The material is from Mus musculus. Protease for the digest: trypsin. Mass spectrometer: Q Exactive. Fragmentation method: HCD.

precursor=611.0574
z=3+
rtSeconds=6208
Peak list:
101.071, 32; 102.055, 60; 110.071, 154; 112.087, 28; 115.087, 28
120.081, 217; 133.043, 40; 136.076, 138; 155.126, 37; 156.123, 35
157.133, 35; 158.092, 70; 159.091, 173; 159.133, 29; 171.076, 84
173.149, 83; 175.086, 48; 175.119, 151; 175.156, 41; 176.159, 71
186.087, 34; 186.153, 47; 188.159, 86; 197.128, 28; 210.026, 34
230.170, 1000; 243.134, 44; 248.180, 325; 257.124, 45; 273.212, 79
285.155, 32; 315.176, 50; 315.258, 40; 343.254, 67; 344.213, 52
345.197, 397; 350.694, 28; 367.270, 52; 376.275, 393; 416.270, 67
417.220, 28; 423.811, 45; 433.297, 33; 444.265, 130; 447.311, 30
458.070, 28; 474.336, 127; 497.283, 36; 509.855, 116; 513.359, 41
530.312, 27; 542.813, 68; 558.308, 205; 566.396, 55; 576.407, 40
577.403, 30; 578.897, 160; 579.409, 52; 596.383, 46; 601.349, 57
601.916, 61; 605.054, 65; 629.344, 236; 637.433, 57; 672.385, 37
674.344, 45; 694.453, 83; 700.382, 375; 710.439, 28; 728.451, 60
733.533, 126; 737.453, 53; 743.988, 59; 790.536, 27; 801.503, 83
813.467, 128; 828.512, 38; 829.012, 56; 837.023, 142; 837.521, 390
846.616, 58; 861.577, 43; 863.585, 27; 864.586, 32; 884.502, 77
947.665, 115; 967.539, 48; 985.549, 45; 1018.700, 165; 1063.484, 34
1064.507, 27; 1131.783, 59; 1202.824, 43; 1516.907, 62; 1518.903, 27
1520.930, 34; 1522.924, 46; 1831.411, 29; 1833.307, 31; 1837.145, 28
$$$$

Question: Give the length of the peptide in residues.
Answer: Number of residues: 11.

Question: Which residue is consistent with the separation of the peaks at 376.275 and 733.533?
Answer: Between the peaks lies a gap of 357.258, matching lysine (K) with a TMT 6/10/11-plex tag, for which the residue mass is 357.258.

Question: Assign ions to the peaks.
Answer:
ion	m/z
y1	376.275
y2	733.533
y2^2	367.270
y3	846.616
y3^2	423.811
y4	947.665
y4^2	474.336
y5	1018.700
y5^2	509.855
b6	813.467
b7	884.502
b8	985.549
b10^2	728.451
b8-H2O	967.539
precursor-H2O^3	605.054
imm(E)	102.055
whole tag	230.170

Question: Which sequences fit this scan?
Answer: TK[TMT6plex]APGEATLK[TMT6plex]K[TMT6plex]
P(correct): 99%

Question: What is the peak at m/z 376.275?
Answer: m/z 376.275 corresponds to y1, i.e. the last residue (K), charge 1+.

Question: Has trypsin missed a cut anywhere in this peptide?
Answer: 2, namely after K2 and K10.

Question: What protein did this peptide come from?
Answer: Voltage-gated delayed rectifier potassium channel KCNH1 (Kcnh1, Q60603), residues 866 to 876.